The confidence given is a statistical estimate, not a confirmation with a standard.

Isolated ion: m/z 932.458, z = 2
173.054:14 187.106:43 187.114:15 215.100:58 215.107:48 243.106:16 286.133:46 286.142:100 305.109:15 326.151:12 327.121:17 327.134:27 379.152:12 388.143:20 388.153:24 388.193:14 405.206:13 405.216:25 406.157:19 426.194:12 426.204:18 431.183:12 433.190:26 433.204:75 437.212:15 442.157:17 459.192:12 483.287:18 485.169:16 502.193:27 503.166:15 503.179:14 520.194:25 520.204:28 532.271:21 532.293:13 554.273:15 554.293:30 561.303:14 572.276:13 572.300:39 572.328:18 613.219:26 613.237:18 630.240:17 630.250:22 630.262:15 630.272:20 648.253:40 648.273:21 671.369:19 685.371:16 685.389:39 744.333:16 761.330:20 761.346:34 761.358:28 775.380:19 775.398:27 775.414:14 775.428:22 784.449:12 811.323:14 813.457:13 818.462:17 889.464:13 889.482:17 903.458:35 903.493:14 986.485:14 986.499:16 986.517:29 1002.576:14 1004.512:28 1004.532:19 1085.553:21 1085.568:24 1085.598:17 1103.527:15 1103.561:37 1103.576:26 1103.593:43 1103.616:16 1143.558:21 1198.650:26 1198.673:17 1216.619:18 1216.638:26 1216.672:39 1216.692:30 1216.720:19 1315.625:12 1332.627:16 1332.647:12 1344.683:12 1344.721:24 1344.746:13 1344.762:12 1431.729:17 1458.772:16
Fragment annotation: 173.054 (y(2)-NH3), 187.106 (a(2)), 215.100 (b(2)), 286.142 (b(3)), 305.109 (y(3)), 388.143 (y(4)-H2O), 405.216 (a(4)), 406.157 (y(4)), 433.204 (b(4)), 502.193 (y(5)-H2O), 503.179 (y(5)-NH3), 520.204 (y(5)), 532.271 (b(5)), 630.250 (y(6)-H2O), 648.253 (y(6)), 761.346 (y(7)), 775.398 (b(7)), 903.458 (b(8)), 986.499 (b(9)-H2O), 1004.512 (b(9)), 1085.568 (b(10)-H2O), 1103.576 (b(10)), 1198.650 (b(11)-H2O), 1216.672 (b(11)), 1315.625 (y(12)-NH3), 1332.647 (y(12)), 1344.721 (b(12)), 1431.729 (y(13)), 1458.772 (b(13))
Putative peptide: DVAFVKDQTVIQNTDGN [0.99]
Intensity explained: 38% | Bond coverage: 12 of 16 | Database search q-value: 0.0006 | Taxon: Bos taurus

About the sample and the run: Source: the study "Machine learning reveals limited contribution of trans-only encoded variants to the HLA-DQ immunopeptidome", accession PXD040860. The sample analysed here came from Homo sapiens. Sample conditions: run type: fraction series; strain: IHW09090; material: HLA-homozygous B lymphoblastoid cells; medium: RPMI with 15% fetal bovine serum and sodium pyruvate; extract: HLA-DQ-bound peptides (SPVL3 antibody affinity eluate); fraction: RP-HPLC fraction 19. The analysis was done without digesting the sample with a protease. Run on TripleTOF 5600.